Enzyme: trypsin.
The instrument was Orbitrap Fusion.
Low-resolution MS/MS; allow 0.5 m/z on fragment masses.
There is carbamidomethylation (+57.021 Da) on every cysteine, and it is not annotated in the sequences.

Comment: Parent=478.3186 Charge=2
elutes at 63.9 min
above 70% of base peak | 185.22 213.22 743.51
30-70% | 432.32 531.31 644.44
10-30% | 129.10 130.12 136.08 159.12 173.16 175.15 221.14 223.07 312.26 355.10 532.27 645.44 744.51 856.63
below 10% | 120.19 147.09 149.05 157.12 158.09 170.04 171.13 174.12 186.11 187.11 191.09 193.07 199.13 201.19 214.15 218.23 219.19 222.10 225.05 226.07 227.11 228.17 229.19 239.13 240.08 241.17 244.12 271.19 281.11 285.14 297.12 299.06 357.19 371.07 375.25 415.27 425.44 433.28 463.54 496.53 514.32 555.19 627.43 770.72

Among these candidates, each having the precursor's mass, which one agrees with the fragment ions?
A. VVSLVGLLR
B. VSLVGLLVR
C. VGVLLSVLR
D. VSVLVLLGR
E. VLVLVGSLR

Option E. Matching the b and y ions to the spectrum gives 5 for A, 3 for B, 3 for C, 4 for D and 10 for E.

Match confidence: very high
Matched peaks:
157.12 → y1-H2O
175.15 → y1
185.22 → a2
213.22 → b2
271.19 → y2-NH3
312.26 → b3
357.19 → y3-H2O
375.25 → y3
415.27 → y4-NH3
425.44 → b4
432.32 → y4
433.28 → y4 M+1
514.32 → y5-NH3
531.31 → y5
532.27 → y5 M+1
627.43 → y6-NH3
644.44 → y6
645.44 → y6 M+1
743.51 → y7
744.51 → y7 M+1
856.63 → y8